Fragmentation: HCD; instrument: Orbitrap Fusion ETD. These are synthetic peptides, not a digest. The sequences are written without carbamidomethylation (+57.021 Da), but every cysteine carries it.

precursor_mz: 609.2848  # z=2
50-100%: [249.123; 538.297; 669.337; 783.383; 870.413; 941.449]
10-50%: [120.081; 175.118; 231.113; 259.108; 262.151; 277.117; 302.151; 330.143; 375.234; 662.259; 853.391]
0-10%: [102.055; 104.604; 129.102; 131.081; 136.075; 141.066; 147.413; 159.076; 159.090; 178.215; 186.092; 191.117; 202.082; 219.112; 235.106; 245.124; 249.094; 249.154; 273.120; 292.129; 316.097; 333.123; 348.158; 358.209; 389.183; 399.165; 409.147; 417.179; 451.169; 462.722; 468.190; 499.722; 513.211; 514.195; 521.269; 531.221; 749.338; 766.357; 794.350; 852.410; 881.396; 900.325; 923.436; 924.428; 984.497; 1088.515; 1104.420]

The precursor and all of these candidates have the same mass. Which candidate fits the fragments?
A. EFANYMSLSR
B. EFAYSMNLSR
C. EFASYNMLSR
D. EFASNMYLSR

D. Matched b and y ions by option: 8 for A, 8 for B, 9 for C and 11 for D.

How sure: 99%
Explained peaks: [(102.055, "a1"), (120.081, "imm F"), (131.081, "internal AS-28"), (136.075, "imm Y"), (141.066, "internal AS-18"), (159.076, "internal AS"), (175.118, "y1"), (191.117, "internal FA-28"), (202.082, "internal SN"), (219.112, "internal FA"), (245.124, "y2-17"), (249.123, "a2"), (259.108, "b2-18"), (262.151, "y2"), (273.120, "internal ASN"), (277.117, "b2"), (330.143, "b3-18"), (333.123, "internal SNM"), (348.158, "b3"), (358.209, "y3-17"), (375.234, "y3"), (409.147, "internal NMY"), (417.179, "b4-18"), (521.269, "y4-17"), (531.221, "b5-18"), (538.297, "y4"), (662.259, "b6-18"), (669.337, "y5"), (766.357, "y6-17"), (783.383, "y6"), (852.410, "y7-18"), (853.391, "y7-17"), (870.413, "y7"), (923.436, "y8-18"), (924.428, "y8-17"), (941.449, "y8"), (1088.515, "y9")]